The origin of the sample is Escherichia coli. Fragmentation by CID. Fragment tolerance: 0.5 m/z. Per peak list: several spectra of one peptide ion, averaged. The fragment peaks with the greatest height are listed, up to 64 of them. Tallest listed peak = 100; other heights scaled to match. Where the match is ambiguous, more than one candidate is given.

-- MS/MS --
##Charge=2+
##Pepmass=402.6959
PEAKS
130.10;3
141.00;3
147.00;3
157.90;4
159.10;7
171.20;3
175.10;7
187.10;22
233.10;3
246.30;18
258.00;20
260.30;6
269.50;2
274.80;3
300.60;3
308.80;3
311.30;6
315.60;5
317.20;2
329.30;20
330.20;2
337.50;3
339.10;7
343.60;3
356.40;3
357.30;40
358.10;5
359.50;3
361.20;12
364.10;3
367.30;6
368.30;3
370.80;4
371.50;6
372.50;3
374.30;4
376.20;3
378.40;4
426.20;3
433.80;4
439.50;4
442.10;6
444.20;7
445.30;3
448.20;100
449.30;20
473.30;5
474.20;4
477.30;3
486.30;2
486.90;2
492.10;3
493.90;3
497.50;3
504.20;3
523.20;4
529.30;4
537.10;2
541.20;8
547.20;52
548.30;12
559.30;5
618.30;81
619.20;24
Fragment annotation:
175.10  y1
246.30  y2
361.20  y3
448.20  y4
547.20  y5
618.30  y6
187.10  b2
258.00  b3
357.30  b4
444.20  b5
559.30  b6
529.30  y5-H2O
426.20  b5-H2O
541.20  b6-H2O
159.10  a2
358.10  b4+i
445.30  b5+i
449.30  y4+i
548.30  y5+i
619.20  y6+i
What it could be:
1. GEAVSDAR (confidence 0.99)
Formula: C31H53N11O14
Monoisotopic mass: 803.3773 Da
Intensity explained: 72%
Bonds covered: 6 of 7
Organism: Escherichia coli
Residues the ladder does not order: G1-E2